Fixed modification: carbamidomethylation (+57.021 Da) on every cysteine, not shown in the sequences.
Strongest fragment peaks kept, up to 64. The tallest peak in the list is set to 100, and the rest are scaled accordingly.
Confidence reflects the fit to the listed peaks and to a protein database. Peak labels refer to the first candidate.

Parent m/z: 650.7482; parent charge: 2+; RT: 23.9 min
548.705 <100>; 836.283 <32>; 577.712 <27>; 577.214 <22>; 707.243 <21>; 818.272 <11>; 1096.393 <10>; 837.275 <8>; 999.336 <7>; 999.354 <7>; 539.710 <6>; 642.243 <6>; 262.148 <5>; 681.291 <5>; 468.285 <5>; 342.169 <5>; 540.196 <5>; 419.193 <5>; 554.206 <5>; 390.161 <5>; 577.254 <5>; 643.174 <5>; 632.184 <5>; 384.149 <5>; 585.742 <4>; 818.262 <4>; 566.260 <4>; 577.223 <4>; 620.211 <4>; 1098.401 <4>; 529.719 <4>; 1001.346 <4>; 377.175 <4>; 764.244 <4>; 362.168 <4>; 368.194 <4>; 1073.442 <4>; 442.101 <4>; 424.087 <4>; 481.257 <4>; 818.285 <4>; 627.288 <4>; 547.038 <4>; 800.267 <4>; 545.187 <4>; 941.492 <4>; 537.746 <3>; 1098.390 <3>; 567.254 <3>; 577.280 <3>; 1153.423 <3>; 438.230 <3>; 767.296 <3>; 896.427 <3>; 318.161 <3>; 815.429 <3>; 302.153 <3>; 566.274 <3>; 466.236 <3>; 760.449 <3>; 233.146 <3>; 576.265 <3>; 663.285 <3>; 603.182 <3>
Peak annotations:
* 262.148 = y2+
* 377.175 = y3+
* 620.211 = y4+
* 707.243 = y5+
* 836.283 = y6+
* 999.354 = y7+
* 1096.393 = y8+
* 548.705 = y8++
* 1153.423 = y9+
* 577.214 = y9++
* 302.153 = b3+
* 681.291 = b6+
* 603.182 = y4-NH3+
* 818.272 = y6-H2O+
* 540.196 = y8-NH3++
* 663.285 = b6-H2O+
* 642.243 = precursor-NH3++
Interpretation: FGPYESY(+79.97)DSR
Posterior probability: 99%
Modifications: phosphorylation on Y7
Elemental formula: C55H74N13O22P
Theoretical neutral mass: 1299.4809 Da
Precursor mass error: +0.7 ppm
Bond coverage: 8 of 9
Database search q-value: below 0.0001
Precursor neutral mass: 1299.482 Da

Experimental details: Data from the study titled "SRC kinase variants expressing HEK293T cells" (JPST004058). Sample: Homo sapiens. Conditions of this sample: strain: HEK293T; material: cell lysate; extract: TiO2 phosphopeptide enrichment. Digestion protease: trypsin.